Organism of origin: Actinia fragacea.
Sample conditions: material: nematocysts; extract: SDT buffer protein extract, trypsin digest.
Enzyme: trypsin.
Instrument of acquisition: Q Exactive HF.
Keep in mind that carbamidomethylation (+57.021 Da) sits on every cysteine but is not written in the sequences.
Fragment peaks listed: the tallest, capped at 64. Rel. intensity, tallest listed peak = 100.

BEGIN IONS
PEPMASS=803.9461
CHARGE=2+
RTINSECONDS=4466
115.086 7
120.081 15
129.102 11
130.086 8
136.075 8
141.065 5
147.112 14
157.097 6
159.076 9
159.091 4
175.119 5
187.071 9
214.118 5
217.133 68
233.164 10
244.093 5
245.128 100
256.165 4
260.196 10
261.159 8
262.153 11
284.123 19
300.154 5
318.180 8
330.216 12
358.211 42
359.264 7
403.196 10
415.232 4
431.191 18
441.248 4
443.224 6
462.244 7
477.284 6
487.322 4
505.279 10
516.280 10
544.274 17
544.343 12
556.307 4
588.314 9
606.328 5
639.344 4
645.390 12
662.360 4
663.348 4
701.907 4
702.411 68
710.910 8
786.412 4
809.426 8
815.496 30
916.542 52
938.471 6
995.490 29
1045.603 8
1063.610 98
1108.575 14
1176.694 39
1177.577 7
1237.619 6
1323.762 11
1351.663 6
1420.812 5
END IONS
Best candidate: GEPFIFTLGTGQVIK
Chance of being right: 99%
Modified residues: none | Explained intensity: 78% | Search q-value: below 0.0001 | Source protein: peptidylprolyl isomerase (LOC116288405, A0A6P8HEJ7) | Residues: 73-87 | Precursor neutral mass: 1605.878 Da
Peaks accounted for:
  245.128 int(PF)
  1063.610 y10
  217.133 int(PF-CO)
  702.411 y7
  916.542 y9
  358.211 int(PFI)
  1176.694 y11
  815.496 y8
  284.123 b3
  431.191 b4
  544.274 b5
  120.081 immonium F
  147.112 y1
  544.343 y5
  645.390 y6
  129.102 y1-H2O
  1323.762 y12
  403.196 a4
  260.196 y2
  516.280 a5
  505.279 int(PFIF)
  233.164 int(FI-CO)
  159.076 a2
  187.071 b2
  130.086 y1-NH3
  261.159 int(FI)
  1045.603 y10-H2O
  710.910 y13^2
  359.264 y3
  1420.812 y13
  606.328 int(PFIFT)
  487.322 y4
  701.907 y13-H2O^2